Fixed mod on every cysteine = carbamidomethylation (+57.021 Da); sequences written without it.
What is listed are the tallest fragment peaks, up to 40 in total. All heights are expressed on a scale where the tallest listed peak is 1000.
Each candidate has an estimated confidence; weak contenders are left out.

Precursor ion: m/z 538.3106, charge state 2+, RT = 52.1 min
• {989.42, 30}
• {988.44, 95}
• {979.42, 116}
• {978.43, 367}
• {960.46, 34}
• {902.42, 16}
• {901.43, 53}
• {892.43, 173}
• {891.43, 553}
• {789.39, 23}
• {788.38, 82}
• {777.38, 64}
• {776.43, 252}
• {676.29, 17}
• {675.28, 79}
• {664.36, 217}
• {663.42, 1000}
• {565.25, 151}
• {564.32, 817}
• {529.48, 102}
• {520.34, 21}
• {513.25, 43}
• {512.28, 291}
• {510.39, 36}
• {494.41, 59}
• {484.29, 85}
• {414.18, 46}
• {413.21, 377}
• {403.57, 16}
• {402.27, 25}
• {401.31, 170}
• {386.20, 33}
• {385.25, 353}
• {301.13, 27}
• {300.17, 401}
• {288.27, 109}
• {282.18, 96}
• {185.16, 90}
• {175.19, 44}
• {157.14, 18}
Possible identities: {"PSDIVYLIR": "confident"}
Chemical formula: C50H82N12O14 | Calculated mass: 1074.6073 Da | Precursor error: -0.6 ppm | Intensity explained: 90% | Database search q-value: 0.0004 | Observed mass: 1074.607 Da | Order not shown by the fragments: none
Peak labels:
| m/z | ion |
|---|---|
| 175.19 | y1 |
| 185.16 | b2 |
| 282.18 | b3-H2O |
| 288.27 | y2 |
| 300.17 | b3 |
| 401.31 | y3 |
| 402.27 | y3 M+1 |
| 413.21 | b4 |
| 414.18 | b4 M+1 |
| 484.29 | a5 |
| 494.41 | b5-H2O |
| 512.28 | b5 |
| 513.25 | b5 M+1 |
| 529.48 | p-H2O++ |
| 564.32 | y4 |
| 565.25 | y4 M+1 |
| 663.42 | y5 |
| 664.36 | y5 M+1 |
| 675.28 | b6 |
| 676.29 | b6 M+1 |
| 776.43 | y6 |
| 777.38 | y6 M+1 |
| 788.38 | b7 |
| 789.39 | b7 M+1 |
| 891.43 | y7 |
| 892.43 | y7 M+1 |
| 901.43 | b8 |
| 902.42 | b8 M+1 |
| 960.46 | y8-H2O |
| 978.43 | y8 |
| 979.42 | y8 M+1 |

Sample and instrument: Sample conditions: run type: standard; material: synthetic tryptic peptide pool. Acquisition: CID on Orbitrap Fusion ETD. Fragment tolerance: 0.5 m/z. The peptides are synthetic standards.